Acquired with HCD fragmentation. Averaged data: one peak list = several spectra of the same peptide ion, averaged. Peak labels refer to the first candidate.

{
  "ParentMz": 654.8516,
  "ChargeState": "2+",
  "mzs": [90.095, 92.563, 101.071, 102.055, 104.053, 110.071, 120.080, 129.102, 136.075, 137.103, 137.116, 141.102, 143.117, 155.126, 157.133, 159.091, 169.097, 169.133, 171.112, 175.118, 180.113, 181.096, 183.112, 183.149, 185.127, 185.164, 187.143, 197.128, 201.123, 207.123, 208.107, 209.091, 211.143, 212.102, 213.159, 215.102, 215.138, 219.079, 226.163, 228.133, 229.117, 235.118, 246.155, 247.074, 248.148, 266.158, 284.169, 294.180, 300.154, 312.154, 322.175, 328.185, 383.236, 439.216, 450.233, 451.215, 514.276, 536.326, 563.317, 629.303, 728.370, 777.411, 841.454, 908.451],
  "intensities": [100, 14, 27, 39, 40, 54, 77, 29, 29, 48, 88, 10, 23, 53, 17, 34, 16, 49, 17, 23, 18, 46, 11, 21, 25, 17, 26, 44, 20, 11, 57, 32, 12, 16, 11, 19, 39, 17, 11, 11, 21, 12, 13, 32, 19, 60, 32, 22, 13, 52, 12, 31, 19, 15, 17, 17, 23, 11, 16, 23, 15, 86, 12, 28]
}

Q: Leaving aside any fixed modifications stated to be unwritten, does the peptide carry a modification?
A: Yes: a heavy SILAC label on K11.

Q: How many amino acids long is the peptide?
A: Its length is 11 residues.

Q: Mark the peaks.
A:
y1-H2O: 137.12
b7-H2O: 777.41
y2-H2O: 266.16
b2-H2O: 208.11
y1: 155.13
imm M: 104.05
imm E: 102.06
y2: 284.17
b2-NH3: 209.09
internal LVD: 328.19
b8-H2O: 908.45
a1: 101.07
y5: 629.30
y4: 514.28
y3: 383.24
b4-H2O: 450.23
b4-NH3: 451.22
b5-H2O: 563.32
y6: 728.37
y7: 841.45
b3-NH3: 322.18

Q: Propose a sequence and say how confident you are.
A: QPLELVDMVEK[+8.0142]
Conf.: 99%

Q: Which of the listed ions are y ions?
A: y1, y2, y3, y4, y5, y6 and y7.

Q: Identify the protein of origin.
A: Small ribosomal subunit protein uS9 (rpsI, P0A7X3), residues 50 to 60.

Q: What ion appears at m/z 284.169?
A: m/z 284.169 is labelled y2, which refers to the last 2 residues (EK), charge 1+.